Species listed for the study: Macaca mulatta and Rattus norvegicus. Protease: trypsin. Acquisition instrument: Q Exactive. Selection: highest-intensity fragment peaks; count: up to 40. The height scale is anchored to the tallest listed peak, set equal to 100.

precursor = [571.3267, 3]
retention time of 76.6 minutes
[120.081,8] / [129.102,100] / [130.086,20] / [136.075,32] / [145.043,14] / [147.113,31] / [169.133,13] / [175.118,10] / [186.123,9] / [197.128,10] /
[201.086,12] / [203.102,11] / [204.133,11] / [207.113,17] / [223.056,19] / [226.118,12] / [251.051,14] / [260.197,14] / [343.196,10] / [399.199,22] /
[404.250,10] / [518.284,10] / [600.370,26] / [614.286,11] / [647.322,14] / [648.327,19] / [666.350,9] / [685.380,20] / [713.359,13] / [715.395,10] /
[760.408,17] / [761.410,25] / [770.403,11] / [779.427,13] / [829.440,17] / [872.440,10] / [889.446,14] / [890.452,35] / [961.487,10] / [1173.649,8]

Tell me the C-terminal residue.
K (lysine).

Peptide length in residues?
Residues: 17.

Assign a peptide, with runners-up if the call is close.
* KVDPVSSGKVDPVSLGK (prob. 99%)

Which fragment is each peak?
mz,ion
129.102,y1-H2O
130.086,y1-NH3
147.113,y1
186.123,y2-H2O
204.133,y2
343.196,b3
404.250,y4
600.370,y6
685.380,y14^2
715.395,y7
770.403,b8
1173.649,y12